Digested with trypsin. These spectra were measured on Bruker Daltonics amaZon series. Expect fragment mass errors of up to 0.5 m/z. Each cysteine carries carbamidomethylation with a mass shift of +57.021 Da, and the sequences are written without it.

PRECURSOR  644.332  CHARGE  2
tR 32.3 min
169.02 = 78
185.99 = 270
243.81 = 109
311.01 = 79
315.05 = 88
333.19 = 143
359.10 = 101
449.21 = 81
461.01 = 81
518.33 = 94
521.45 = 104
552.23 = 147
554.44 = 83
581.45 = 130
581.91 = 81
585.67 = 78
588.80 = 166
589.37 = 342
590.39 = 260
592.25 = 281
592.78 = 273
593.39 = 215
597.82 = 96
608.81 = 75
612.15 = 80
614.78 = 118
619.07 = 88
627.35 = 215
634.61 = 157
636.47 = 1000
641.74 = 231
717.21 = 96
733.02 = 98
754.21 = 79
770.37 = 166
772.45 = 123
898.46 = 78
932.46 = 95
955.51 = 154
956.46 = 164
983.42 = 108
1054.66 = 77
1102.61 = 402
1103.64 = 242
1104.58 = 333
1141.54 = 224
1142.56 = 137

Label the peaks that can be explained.
y7 770.37
y8 898.46
y9 955.51
y10 1102.61
y10++ 552.23
b2 185.99
b3 333.19
b5 518.33
b9 983.42
b10 1054.66
b11 1141.54
b2-NH3 169.02
y10 isotope 1103.64
b11 isotope 1142.56

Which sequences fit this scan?
GKFGQTNYSASK
Confidence: confident

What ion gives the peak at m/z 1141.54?
m/z 1141.54 is due to b11, that is, the first 11 residues (GKFGQTNYSAS), charge 1+.

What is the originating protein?
Short-chain dehydrogenase/reductase SDR (dsmv_3736, S7U7A0), residues 148 to 159.

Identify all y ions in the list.
y7, y8, y9 and y10.